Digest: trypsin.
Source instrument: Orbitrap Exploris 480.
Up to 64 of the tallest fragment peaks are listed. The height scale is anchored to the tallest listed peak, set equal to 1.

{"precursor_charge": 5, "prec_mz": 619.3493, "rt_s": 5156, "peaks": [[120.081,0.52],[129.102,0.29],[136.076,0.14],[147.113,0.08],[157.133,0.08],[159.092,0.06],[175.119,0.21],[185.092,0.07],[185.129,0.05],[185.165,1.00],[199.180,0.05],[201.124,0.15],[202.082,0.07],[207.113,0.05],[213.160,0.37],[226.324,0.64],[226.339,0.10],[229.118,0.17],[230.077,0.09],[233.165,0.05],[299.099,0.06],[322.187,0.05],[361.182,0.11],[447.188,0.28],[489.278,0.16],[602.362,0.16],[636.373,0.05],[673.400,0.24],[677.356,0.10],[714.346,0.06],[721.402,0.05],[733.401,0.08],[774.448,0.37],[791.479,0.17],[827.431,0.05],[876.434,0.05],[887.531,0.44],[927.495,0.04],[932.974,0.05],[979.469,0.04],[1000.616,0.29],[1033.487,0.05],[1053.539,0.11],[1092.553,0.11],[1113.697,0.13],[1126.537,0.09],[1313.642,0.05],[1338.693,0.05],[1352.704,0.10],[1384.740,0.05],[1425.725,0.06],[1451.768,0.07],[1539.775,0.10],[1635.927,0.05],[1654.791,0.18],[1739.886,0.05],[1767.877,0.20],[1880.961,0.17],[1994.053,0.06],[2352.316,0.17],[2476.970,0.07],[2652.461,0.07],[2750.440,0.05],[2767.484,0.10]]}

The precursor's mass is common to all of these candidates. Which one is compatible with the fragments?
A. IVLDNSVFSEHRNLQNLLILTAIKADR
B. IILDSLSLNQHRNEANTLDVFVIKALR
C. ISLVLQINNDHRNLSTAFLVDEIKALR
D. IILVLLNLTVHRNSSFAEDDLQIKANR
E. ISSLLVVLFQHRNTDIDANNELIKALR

A, i.e. IVLDNSVFSEHRNLQNLLILTAIKADR. Matched b and y ions by option: 13 for A, 1 for B, 3 for C, 1 for D and 2 for E.

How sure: 99%
Peak identities: 175.12 (y1), 361.18 (y3), 489.28 (y4), 602.36 (y5), 673.40 (y6), 774.45 (y7), 887.53 (y8), 1000.62 (y9), 1113.70 (y10), 2352.32 (y20), 2652.46 (y23), 2767.48 (y24), 213.16 (b2), 2750.44 (y24-NH3), 185.17 (a2), 157.13 (int AI-CO), 185.13 (int AI), 201.12 (int LD-CO), 202.08 (int NS), 229.12 (int LD), 230.08 (int DN), 120.08 (imm(F))